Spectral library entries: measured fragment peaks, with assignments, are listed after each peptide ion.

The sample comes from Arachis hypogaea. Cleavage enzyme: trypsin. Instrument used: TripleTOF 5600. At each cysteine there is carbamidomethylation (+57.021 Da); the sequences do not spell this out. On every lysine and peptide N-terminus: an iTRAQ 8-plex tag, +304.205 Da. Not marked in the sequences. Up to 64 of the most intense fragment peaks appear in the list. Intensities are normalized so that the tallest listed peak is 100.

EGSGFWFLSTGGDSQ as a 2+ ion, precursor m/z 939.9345
<mz>418.30</mz><i>100</i>
<mz>1115.52</mz><i>89</i>
<mz>1228.60</mz><i>71</i>
<mz>1736.90</mz><i>69</i>
<mz>1880.04</mz><i>64</i>
<mz>1115.56</mz><i>63</i> = b7
<mz>531.38</mz><i>60</i>
<mz>782.37</mz><i>55</i>
<mz>451.31</mz><i>48</i>
<mz>968.49</mz><i>46</i> = b6
<mz>968.51</mz><i>41</i>
<mz>234.11</mz><i>38</i> = y2
<mz>635.32</mz><i>37</i>
<mz>434.25</mz><i>35</i> = b1
<mz>968.43</mz><i>35</i>
<mz>1429.72</mz><i>33</i>
<mz>1228.65</mz><i>33</i> = b8
<mz>147.08</mz><i>33</i> = y1
<mz>782.41</mz><i>31</i> = b5
<mz>564.22</mz><i>31</i> = y6
<mz>716.46</mz><i>31</i>
<mz>754.42</mz><i>31</i>
<mz>463.17</mz><i>30</i>
<mz>305.21</mz><i>29</i>
<mz>219.19</mz><i>29</i>
<mz>1315.63</mz><i>29</i>
<mz>812.55</mz><i>28</i>
<mz>1115.59</mz><i>27</i>
<mz>331.12</mz><i>27</i> = y3-H2O
<mz>434.24</mz><i>27</i>
<mz>418.16</mz><i>27</i>
<mz>645.42</mz><i>26</i>
<mz>1416.70</mz><i>25</i> = b10
<mz>651.27</mz><i>25</i> = y7
<mz>445.18</mz><i>25</i> = y5-H2O
<mz>221.20</mz><i>23</i>
<mz>1229.68</mz><i>23</i>
<mz>433.28</mz><i>23</i>
<mz>968.46</mz><i>23</i>
<mz>532.36</mz><i>23</i>
<mz>1087.56</mz><i>23</i> = a7
<mz>491.28</mz><i>23</i> = b2
<mz>546.21</mz><i>23</i> = y6-H2O
<mz>451.28</mz><i>21</i>
<mz>217.08</mz><i>21</i> = y2-NH3
<mz>110.07</mz><i>21</i>
<mz>404.28</mz><i>21</i>
<mz>764.32</mz><i>21</i>
<mz>330.18</mz><i>20</i>
<mz>1092.57</mz><i>20</i>
<mz>952.01</mz><i>19</i>
<mz>699.46</mz><i>19</i>
<mz>868.99</mz><i>19</i>
<mz>965.49</mz><i>19</i>
<mz>145.11</mz><i>19</i>
<mz>201.18</mz><i>19</i>
<mz>136.08</mz><i>19</i>
<mz>138.04</mz><i>19</i>
<mz>400.16</mz><i>18</i>
<mz>163.10</mz><i>18</i>
<mz>881.54</mz><i>18</i>
<mz>869.47</mz><i>17</i>
<mz>754.38</mz><i>17</i>
<mz>921.51</mz><i>17</i>
Probability correct: 99%